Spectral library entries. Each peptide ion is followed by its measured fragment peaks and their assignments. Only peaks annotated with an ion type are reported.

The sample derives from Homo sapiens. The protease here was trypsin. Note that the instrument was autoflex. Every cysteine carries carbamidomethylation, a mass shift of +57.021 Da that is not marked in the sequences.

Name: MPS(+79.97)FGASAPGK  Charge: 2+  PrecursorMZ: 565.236
[283.174,40%] [y3-18] [301.187,45%] [y3] [396.092,35%] [b3] [402.211,25%] [y9-98^2] [450.726,32%] [y10-98^2] [459.254,25%] [y5]
[499.719,100%] [y10^2] [516.251,42%] [precursor-98^2] [530.294,16%] [y6] [556.725,48%] [precursor-17^2] [587.317,17%] [y7] [731.318,62%] [b8-98]
[734.384,45%] [y8] [803.395,24%] [y9-98] [829.298,13%] [b8] [900.448,16%] [y10-98]
Match probability: 99%

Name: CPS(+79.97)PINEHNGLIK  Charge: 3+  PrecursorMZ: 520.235
[258.089,100%] [b2] [341.205,33%] [y6^2] [405.731,35%] [y7^2] [462.749,96%] [y8^2] [487.584,36%] [precursor-98^3] [527.319,35%] [y5-17]
[544.339,72%] [y5] [544.727,43%] [b10-98^2] [567.818,58%] [y10^2] [593.711,33%] [b10^2] [602.330,29%] [y11-98^2] [650.266,73%] [b11^2]
[650.852,36%] [y12-98^2] [681.399,51%] [y6] [699.837,28%] [y12^2] [705.323,33%] [int. PINEHN] [924.484,77%] [y8]
Match probability: 99%